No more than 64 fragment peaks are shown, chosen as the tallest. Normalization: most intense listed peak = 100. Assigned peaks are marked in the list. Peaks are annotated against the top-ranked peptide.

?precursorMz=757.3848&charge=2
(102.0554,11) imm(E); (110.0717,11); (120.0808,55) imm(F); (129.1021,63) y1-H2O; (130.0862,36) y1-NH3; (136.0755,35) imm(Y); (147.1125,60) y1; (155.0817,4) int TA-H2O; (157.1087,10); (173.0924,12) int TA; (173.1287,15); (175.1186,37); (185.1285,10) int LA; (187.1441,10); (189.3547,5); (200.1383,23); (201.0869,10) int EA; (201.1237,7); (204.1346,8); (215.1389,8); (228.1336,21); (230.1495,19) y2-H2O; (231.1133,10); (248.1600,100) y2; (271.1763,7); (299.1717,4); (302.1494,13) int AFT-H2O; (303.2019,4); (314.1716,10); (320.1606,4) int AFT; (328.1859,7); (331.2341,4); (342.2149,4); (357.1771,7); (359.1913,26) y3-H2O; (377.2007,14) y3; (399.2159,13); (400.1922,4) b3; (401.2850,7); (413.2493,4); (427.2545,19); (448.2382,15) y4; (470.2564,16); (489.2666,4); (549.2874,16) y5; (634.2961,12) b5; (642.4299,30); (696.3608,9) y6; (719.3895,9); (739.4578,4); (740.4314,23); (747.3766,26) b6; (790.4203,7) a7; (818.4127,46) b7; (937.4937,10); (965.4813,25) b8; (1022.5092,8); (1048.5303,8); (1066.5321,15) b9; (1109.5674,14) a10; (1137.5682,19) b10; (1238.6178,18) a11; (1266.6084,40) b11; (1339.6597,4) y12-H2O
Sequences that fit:
#1 RNEAYLAFTAETK [0.99]
PTMs: none; Elemental formula: C67H104N18O22; Calculated mass: 1512.7573 Da; Matched intensity: 67%; From protein: Cilia- and flagella-associated protein 206 (PCOR1329_LOCUS70294, A0ABN9WWD7)

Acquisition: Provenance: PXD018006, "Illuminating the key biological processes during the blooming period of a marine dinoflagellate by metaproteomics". Derived from Prorocentrum donghaiense. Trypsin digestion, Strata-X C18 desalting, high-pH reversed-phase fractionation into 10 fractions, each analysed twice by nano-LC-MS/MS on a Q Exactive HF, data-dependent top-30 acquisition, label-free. Conditions of this sample: material: cells (field phytoplankton); setting: coastal sea, dinoflagellate bloom area; extract: tryptic peptides, high-pH reversed-phase fraction. Digestion was done with trypsin. Data were collected with HCD fragmentation on Q Exactive HF.